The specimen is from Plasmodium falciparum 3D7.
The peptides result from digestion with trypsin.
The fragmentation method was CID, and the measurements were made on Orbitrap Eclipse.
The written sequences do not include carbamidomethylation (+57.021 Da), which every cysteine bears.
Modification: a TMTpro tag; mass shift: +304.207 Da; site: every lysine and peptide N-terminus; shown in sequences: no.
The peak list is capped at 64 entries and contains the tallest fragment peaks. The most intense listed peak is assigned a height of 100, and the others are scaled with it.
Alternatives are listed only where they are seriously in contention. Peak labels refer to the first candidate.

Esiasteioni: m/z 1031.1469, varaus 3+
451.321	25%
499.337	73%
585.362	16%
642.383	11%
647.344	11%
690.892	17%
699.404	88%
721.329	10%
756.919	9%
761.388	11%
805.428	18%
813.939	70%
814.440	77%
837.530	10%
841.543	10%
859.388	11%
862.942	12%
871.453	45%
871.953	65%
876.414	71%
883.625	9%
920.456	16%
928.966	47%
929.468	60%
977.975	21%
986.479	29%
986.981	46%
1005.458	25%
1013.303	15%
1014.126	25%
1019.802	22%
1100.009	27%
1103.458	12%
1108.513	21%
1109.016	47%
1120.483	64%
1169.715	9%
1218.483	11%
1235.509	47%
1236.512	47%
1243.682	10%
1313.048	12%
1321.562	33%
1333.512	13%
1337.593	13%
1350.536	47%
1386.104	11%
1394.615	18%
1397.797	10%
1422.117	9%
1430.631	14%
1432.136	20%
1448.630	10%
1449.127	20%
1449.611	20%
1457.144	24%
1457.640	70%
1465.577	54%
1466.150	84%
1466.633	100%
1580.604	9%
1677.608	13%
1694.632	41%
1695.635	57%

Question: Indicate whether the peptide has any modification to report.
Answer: The answer is no.

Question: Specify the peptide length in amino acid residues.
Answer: Peptide length = 19 residues.

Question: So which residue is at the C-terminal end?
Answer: Lysine, i.e. K.

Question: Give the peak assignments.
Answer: y1 +K = 451.321; y2 +K = 883.625; y3^2 +N = 499.337; y5 +GD = 1169.715; y5^2 = 585.362; y6^2 +N = 642.383; y7 +N = 1397.797; y7^2 = 699.404; y8^2 +D = 756.919; y9^2 +N = 813.939; y10^2 +D = 871.453; y11^2 +D = 928.966; y12^2 +D = 986.479; y14^2 +ED = 1108.513; b3 +NNN = 647.344; b4 +N = 761.388; b5 +D = 876.414; b6 +E = 1005.458; b7 +D = 1120.483; b8 +D = 1235.509; b9 +D = 1350.536; b10 +D = 1465.577; b12 +ND = 1694.632; y7-NH3^2 = 690.892; y9-NH3^2 = 805.428; y10-NH3^2 = 862.942; y11-NH3^2 = 920.456; y12-NH3^2 = 977.975; y14-NH3^2 = 1100.009; b5-NH3 = 859.388; b7-NH3 = 1103.458; b8-NH3 = 1218.483; b9-NH3 = 1333.512; b12-NH3 = 1677.608; y9^2 iso1 = 814.440; y10^2 iso1 = 871.953; y11^2 iso1 = 929.468; y12^2 iso1 = 986.981; y14^2 iso1 = 1109.016; b8 iso1 = 1236.512; b12 iso1 = 1695.635

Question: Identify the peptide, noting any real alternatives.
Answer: NNNNDEDDDDNDNNGDNKK
Confidence: 99%